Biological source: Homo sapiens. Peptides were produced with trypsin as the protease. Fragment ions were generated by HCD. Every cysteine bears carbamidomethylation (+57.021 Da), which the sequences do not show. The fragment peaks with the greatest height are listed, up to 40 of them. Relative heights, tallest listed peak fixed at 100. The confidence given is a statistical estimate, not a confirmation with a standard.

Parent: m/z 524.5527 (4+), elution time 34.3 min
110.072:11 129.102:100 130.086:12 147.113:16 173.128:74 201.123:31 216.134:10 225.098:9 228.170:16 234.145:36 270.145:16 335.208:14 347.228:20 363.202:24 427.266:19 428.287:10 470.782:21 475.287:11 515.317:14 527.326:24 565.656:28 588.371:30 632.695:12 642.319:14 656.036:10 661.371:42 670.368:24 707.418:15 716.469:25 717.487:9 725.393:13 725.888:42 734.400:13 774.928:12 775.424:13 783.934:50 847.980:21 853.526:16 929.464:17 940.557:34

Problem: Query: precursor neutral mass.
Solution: 2094.182 Da, obtained as 4 × (m/z − 1.00728).

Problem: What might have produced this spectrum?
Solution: ISTVKVQGNDISHKLQISK [99%]

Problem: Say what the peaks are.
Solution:
110.072 → H immonium
129.102 → y1-H2O
130.086 → y1-NH3
147.113 → y1
173.128 → a2
201.123 → b2
216.134 → y2-H2O
225.098 → internal SH
228.170 → internal VK
234.145 → y2
347.228 → y3
427.266 → y7++
428.287 → internal TVKV
470.782 → y8++
475.287 → y4
527.326 → y9++
565.656 → y15+++
588.371 → y5
661.371 → y18+++
670.368 → y12++
716.469 → y6
725.393 → y13-H2O++
725.888 → y13-NH3++
734.400 → y13++
774.928 → y14-H2O++
775.424 → y14-NH3++
783.934 → y14++
847.980 → y15++
853.526 → y7
940.557 → y8

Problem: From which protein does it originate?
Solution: V-set and transmembrane domain-containing protein 2A (VSTM2A, Q8TAG5), residues 98 to 116.

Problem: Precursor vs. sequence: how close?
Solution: Calculated m/z: 524.5522; error: +0.9 ppm.

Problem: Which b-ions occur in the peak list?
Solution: b2.

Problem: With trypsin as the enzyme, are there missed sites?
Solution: 2 in total, after K5 and K14.